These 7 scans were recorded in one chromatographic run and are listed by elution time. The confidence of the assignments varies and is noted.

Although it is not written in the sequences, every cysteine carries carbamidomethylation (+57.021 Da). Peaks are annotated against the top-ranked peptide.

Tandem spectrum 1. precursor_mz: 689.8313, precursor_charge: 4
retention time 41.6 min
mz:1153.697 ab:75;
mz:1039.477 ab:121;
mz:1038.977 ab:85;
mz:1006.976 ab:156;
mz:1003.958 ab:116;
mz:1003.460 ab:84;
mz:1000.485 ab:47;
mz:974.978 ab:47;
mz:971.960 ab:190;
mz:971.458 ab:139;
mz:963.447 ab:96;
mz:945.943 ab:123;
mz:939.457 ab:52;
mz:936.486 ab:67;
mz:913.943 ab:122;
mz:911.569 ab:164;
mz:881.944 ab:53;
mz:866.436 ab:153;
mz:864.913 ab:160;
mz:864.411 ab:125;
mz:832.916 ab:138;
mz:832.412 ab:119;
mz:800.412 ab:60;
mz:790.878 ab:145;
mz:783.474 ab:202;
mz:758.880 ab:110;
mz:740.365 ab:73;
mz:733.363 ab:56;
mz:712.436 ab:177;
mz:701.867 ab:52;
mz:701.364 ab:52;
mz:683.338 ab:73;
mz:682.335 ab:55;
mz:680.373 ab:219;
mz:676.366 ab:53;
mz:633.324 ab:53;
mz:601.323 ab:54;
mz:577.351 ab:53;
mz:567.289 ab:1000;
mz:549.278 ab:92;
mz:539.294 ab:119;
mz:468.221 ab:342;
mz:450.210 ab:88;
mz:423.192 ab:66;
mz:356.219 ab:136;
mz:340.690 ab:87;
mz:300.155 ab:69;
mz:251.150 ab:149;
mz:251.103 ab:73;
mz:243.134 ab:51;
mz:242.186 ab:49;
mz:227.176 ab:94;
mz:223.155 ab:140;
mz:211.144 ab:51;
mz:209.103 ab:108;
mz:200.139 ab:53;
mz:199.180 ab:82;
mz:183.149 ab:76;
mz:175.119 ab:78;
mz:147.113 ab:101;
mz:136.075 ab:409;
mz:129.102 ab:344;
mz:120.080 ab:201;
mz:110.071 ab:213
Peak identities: 567.289 b6 | 136.075 Y immonium | 129.102 y1-H2O | 468.221 b5 | 680.373 b7 | 110.071 H immonium | 120.080 F immonium | 971.960 y16-CH4SO++ 13C | 864.913 y14++ 13C | 1006.976 y17-CH4SO++ | 866.436 b9 | 790.878 y13++ | 971.458 y16-CH4SO++ | 832.916 y14-CH4SO++ 13C | 864.411 y14++ | 945.943 y15++ | 913.943 y15-CH4SO++ | 1039.477 y17++ 13C | 539.294 a6 | 832.412 y14-CH4SO++ | 1003.958 y16++ 13C | 758.880 y13-CH4SO++ | 209.103 b2 | 147.113 y1 | 549.278 b6-H2O | 450.210 b5-H2O | 340.690 b7++ | 1038.977 y17++ | 1003.460 y16++ | 683.338 y5 | 740.365 y6 | 300.155 int(IAD) | 936.486 y8-CH4SO | 423.192 y3 | 733.363 y12++ | 601.323 y10-CH4SO++ | 676.366 y6-CH4SO | 633.324 y10++ | 701.867 y12-CH4SO++ 13C | 701.364 y12-CH4SO++ | 1000.485 y8
Putative IDs: {"HASTAVIADYFDAEHKM[+15.9949]LGFLM[+15.9949]EK": "likely"}

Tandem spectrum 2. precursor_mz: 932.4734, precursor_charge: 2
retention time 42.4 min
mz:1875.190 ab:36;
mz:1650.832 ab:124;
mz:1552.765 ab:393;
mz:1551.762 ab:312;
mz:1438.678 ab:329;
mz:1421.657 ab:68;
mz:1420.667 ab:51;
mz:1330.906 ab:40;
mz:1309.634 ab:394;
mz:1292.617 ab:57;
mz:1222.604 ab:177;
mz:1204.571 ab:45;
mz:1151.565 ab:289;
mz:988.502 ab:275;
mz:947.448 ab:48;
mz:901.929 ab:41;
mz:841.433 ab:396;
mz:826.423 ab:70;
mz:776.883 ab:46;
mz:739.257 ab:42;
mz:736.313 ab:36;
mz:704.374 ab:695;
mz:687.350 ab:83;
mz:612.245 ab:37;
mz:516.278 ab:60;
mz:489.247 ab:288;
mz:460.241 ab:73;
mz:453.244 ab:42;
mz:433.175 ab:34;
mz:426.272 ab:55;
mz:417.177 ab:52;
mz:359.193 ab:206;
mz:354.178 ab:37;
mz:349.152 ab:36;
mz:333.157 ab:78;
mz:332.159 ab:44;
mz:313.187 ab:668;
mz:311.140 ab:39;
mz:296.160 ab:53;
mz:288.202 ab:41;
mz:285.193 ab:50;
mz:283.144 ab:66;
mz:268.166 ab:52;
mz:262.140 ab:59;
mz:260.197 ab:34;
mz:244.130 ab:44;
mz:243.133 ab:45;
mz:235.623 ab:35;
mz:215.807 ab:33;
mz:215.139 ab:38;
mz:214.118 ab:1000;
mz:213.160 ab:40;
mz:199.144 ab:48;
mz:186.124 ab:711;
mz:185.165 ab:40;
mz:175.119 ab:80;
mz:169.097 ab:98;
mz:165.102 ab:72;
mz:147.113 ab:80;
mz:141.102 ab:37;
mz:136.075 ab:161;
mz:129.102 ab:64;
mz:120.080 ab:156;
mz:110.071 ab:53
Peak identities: 214.118 b2 | 186.124 a2 | 704.374 y5 | 313.187 b3 | 841.433 y6 | 1309.634 y10 | 1552.765 y12 13C | 1438.678 y11 | 1551.762 y12 | 1151.565 y8 | 489.247 y3-NH3 | 988.502 y7 | 1222.604 y9 | 136.075 Y immonium | 120.080 F immonium | 1650.832 y13 | 687.350 y5-NH3 | 175.119 y1 | 1421.657 y11-NH3 | 283.144 int(YF-CO) | 1292.617 y10-NH3 | 426.272 b4 | 296.160 b3-NH3 | 110.071 H immonium | 417.177 int(PTW[+31.9898]) | 1420.667 y11-H2O | 285.193 a3 | 199.144 int(VV) | 243.133 int(LE) | 332.159 int(W[+31.9898]I) | 288.202 y2 | 185.165 int(VL-CO) | 213.160 int(VL) | 311.140 int(YF) | 215.139 int(LE-CO)
Putative IDs: {"NVVLESAYFHPTW[+31.9898]IR": "very likely"}

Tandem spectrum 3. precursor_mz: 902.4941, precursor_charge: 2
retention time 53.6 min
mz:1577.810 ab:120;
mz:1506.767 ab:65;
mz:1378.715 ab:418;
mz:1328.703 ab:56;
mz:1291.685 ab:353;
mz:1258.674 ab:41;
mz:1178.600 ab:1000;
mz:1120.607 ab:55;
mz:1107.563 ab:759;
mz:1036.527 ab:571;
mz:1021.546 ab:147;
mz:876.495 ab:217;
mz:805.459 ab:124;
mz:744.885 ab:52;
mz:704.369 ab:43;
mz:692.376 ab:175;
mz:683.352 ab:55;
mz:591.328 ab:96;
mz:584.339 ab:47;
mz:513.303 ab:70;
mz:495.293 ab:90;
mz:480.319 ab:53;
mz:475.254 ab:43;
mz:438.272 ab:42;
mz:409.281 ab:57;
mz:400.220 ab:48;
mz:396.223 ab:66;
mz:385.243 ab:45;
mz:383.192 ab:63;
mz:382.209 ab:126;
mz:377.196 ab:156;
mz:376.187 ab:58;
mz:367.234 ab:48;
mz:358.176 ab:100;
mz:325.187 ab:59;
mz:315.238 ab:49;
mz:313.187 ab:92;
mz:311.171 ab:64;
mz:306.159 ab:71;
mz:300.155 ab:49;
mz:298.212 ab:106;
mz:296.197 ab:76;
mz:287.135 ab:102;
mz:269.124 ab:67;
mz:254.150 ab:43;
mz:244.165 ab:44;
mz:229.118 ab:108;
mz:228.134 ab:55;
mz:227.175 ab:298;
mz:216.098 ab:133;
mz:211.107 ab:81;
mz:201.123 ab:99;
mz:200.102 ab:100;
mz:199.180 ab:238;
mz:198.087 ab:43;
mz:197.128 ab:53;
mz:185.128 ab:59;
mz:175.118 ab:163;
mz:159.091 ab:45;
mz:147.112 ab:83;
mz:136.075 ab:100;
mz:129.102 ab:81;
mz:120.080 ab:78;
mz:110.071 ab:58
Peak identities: 1178.600 y11 | 1107.563 y10 | 1036.527 y9 | 1378.715 y13 | 1291.685 y12 | 227.175 b2 | 199.180 a2 | 876.495 y8 | 692.376 y6 | 175.118 y1 | 377.196 y3 | 216.098 int(QS) | 805.459 y7 | 1577.810 y15 | 298.212 b3 | 287.135 int(AQS) | 200.102 int(AQ) | 201.123 int(SL) | 591.328 y5 | 313.187 int(LAQ) | 495.293 b5-H2O | 306.159 y2 | 513.303 b5 | 269.124 int(AQS-H2O) | 1506.767 y14 | 185.128 int(LA) | 744.885 y14-H2O++ | 400.220 int(LAQS) | 198.087 int(QS-H2O)
Putative IDs: {"ILAQSLAACALTTIAMR": "near certain"}

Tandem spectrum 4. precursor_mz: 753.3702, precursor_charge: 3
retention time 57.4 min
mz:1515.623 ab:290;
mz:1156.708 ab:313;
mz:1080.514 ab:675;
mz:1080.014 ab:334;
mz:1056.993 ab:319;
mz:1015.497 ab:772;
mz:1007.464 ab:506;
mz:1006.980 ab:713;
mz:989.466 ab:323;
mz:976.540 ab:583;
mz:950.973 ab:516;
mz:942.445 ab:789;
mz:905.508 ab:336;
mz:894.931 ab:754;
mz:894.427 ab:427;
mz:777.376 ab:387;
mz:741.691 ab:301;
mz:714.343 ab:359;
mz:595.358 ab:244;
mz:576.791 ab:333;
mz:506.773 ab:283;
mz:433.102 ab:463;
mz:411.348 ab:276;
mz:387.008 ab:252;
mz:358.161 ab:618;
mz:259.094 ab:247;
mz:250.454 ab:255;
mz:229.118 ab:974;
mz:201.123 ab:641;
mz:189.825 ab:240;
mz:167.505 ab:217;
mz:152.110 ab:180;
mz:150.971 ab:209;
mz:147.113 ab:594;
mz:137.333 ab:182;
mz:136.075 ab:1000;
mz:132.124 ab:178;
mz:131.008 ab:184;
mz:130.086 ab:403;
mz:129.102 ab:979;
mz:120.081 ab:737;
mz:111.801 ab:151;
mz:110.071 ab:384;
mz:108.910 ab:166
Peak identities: 136.075 Y immonium | 129.102 y1-H2O | 229.118 b2 | 1015.497 y17++ | 894.931 y15++ 13C | 120.081 F immonium | 1006.980 y17-NH3++ | 1080.514 y18++ 13C | 201.123 a2 | 358.161 b3 | 147.113 y1 | 950.973 y16++ | 894.427 y15++ | 130.086 y1-NH3 | 777.376 y7 | 1080.014 y18++ | 259.094 int(EE)
Putative IDs: {"VEEIIENVIYQIPAEFADK with a potassium ion in place of a proton (+37.956 Da); the site is not settled": "toss-up"}

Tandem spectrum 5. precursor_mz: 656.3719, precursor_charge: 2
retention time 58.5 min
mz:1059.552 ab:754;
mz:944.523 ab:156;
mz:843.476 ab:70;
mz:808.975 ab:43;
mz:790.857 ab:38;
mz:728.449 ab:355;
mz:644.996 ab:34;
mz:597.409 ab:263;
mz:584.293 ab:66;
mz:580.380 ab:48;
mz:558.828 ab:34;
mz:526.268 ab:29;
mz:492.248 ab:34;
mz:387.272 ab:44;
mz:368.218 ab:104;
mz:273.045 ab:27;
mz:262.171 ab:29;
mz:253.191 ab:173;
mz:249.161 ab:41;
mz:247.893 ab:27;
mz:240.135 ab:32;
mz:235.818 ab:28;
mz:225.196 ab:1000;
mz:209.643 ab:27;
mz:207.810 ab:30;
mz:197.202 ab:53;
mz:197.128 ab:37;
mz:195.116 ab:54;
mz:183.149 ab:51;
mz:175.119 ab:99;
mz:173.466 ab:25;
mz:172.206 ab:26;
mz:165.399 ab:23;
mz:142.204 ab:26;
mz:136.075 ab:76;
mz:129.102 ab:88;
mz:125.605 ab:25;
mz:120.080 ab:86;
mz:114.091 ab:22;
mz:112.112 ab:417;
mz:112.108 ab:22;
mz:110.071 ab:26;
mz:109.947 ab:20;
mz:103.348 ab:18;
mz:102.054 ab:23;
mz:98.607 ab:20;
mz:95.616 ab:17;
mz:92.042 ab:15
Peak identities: 225.196 a2 | 1059.552 y9 | 112.112 a1 | 728.449 y6 | 597.409 y5 | 253.191 b2 | 944.523 y8 | 368.218 b3 | 175.119 y1 | 843.476 y7 | 584.293 b5 | 580.380 y5-NH3 | 387.272 y3
Putative IDs: {"[+26.0157]-LIDTDMPIVIR": "very likely"}

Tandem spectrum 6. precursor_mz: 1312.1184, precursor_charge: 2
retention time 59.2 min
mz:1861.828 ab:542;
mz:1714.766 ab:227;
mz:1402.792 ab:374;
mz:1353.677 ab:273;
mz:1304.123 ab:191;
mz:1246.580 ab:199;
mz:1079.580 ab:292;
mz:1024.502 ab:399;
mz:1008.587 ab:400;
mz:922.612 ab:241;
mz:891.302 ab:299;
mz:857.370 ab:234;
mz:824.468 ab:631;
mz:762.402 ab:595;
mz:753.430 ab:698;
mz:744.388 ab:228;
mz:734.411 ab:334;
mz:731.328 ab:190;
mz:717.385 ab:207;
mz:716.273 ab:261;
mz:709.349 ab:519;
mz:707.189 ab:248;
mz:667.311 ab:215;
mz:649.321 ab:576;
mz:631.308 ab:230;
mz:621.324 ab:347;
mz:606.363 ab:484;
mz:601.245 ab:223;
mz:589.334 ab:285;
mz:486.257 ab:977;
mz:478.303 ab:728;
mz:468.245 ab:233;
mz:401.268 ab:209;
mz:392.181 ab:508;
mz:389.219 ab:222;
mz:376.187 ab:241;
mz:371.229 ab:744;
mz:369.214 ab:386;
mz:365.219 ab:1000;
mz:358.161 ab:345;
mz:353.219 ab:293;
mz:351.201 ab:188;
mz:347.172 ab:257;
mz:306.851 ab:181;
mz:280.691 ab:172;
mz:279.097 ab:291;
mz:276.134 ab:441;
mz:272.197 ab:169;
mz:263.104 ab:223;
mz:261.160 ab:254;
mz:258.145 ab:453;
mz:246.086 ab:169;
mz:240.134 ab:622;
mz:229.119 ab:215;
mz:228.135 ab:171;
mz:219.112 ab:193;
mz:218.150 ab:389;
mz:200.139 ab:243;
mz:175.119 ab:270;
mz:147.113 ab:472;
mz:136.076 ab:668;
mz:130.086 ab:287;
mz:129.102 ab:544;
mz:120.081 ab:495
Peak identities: 365.219 y3 | 486.257 b4 | 371.229 b3 | 478.303 y4 | 753.430 y6 | 136.076 Y immonium | 824.468 y7 | 240.134 b2-H2O | 762.402 b6 | 649.321 b5 | 129.102 y1-H2O | 1861.828 y16 | 392.181 int(IDY) | 120.081 F immonium | 606.363 y5 | 147.113 y1 | 258.145 b2 | 276.134 int(FQ) | 1008.587 y9 | 1024.502 b8 | 218.150 y2 | 621.324 a5 | 358.161 int(EID) | 734.411 a6 | 353.219 b3-H2O | 279.097 int(DY) | 130.086 y1-NH3 | 589.334 y5-NH3 | 1353.677 y12 | 347.172 int(AFQ) | 261.160 int(IF) | 200.139 y2-H2O | 376.187 int(IFD) | 468.245 b4-H2O | 631.308 b5-H2O | 744.388 b6-H2O | 1714.766 y15 | 263.104 int(FD) | 389.219 int(FQL) | 229.119 int(ID) | 219.112 int(AF)
Putative IDs: {"KEIDYIFDMDDDDLAAFQLFAK": "very likely"}

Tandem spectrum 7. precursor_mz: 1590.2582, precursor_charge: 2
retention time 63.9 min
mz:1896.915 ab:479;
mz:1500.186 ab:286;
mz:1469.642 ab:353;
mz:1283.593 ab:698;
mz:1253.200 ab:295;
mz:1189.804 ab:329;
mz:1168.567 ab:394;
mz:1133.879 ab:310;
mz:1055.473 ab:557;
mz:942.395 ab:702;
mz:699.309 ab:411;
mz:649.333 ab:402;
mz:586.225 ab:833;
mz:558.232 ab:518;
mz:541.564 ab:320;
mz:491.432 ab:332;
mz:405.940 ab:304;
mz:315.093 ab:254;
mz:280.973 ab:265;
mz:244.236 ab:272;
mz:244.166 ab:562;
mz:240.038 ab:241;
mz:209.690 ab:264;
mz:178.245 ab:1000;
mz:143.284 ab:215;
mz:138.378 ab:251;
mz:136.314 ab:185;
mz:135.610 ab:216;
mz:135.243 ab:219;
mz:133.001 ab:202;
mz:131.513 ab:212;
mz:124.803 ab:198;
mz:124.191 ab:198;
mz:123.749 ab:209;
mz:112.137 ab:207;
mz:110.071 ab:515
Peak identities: 586.225 b5 | 942.395 b8 | 1283.593 b11 | 244.166 y2 | 1055.473 b9 | 558.232 a5 | 110.071 H immonium | 1896.915 y16 | 699.309 b6 | 649.333 y5 | 1168.567 b10 | 1469.642 b13
Putative IDs: {"[+26.0157]-DGSYHIDQIIDGETVEEVLEYVQYNPK": "long shot"}

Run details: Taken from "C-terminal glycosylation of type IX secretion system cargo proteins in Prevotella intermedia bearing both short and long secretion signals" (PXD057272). Biological source: Prevotella intermedia ATCC 25611 = DSM 20706. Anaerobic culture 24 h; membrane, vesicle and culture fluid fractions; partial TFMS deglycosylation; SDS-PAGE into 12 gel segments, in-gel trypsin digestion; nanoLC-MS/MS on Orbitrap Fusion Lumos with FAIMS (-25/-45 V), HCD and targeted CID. Recorded for this sample: strain: ATCC 25611; medium: brain-heart infusion and tryptic soy broth with hemin, vitamin K and cysteine; time: 24 h growth. Protein cleavage by trypsin. Acquisition instrument: Orbitrap Fusion Lumos.